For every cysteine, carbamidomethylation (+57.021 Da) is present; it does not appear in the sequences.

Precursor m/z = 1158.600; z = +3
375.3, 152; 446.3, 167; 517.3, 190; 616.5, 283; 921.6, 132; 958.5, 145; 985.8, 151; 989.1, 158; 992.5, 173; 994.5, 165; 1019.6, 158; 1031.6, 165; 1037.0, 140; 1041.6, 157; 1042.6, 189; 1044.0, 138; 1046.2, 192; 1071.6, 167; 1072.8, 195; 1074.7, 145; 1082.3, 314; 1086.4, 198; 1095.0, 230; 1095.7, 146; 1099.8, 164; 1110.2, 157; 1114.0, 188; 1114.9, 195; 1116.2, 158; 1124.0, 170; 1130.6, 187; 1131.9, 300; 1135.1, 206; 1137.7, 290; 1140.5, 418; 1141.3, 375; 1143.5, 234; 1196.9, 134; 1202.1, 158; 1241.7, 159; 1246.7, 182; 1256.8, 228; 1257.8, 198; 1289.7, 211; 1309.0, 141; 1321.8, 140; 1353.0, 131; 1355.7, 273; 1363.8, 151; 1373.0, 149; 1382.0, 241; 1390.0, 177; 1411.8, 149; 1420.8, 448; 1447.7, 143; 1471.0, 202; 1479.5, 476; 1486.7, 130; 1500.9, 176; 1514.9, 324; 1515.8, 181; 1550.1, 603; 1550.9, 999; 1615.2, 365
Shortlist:
  GM(ox)IWNTDLVETLELQN(deam)LMVNALQTIVAAEAR, 0.35
  GM(ox)IWNTDLVETLELQNLMVNALQTIVAAEAR as its M+1 isotope, 0.20
  GM(ox)IWNTDLVETLELQ(deam)NLMVNALQTIVAAEAR, 0.20
  GM(ox)IWN(deam)TDLVETLELQNLMVNALQTIVAAEAR, 0.10
Precursor neutral mass: 3472.778 Da
Assignments (first sequence): 1550.1 is b28++ | 1479.5 is b26++ | 1420.8 is b25-H2O++ | 1615.2 is b29++ | 1514.9 is b27++ | 616.5 is y6 | 1355.7 is y13 | 1256.8 is y12 | 1257.8 is y12 isotope | 517.3 is y5 | 1071.6 is y10 | 446.3 is y4 | 994.5 is b17++ | 1099.8 is y20++ | 1202.1 is b21++ | 375.3 is y3 | 958.5 is y9 | 1486.7 is y14

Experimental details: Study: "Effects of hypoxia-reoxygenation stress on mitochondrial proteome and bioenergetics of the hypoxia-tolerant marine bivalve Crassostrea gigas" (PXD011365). The sample analysed here came from Magallana gigas. The proteins underwent trypsin digestion. Ions fragmented via CID. The fragment scans are low resolution (about ±0.5 m/z).